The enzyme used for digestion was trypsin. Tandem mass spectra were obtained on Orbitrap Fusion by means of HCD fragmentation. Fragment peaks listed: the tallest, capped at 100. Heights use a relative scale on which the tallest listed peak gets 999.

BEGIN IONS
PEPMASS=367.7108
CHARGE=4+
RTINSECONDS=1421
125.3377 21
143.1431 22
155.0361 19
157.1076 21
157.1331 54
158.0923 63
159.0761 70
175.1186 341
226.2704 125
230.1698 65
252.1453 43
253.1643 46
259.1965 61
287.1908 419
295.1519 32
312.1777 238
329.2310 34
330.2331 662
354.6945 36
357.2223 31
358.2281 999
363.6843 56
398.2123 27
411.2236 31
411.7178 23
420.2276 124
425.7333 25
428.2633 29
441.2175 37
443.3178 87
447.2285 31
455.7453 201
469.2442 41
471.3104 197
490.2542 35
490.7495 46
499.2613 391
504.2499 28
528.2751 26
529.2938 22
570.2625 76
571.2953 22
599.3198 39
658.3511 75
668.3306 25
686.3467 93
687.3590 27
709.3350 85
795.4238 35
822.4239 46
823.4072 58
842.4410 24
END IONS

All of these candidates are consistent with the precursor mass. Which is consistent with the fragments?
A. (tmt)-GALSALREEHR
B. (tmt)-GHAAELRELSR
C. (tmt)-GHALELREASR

(A)
Totals of matched b and y ions: 11 for A, 2 for B and 2 for C.

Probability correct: 0.99
Matched peaks:
- 358.2281: b2
- 330.2331: a2
- 287.1908: b1
- 499.2613: y8^2+
- 175.1186: y1
- 312.1777: y2
- 455.7453: y7^2+
- 471.3104: b3
- 420.2276: y6^2+
- 443.3178: a3
- 709.3350: y5-NH3
- 570.2625: y4
- 159.0761: SA internal
- 230.1698: cleaved tag
- 158.0923: y1-NH3
- 259.1965: a1
- 363.6843: y5^2+
- 490.7495: y8-NH3^2+
- 822.4239: y6-NH3
- 441.2175: y3
- 490.2542: y8-H2O^2+
- 295.1519: y2-NH3
- 447.2285: y7-NH3^2+
- 411.2236: y6-H2O^2+
- 428.2633: SALR internal
- 528.2751: LREE internal
- 411.7178: y6-NH3^2+
- 157.1076: y1-H2O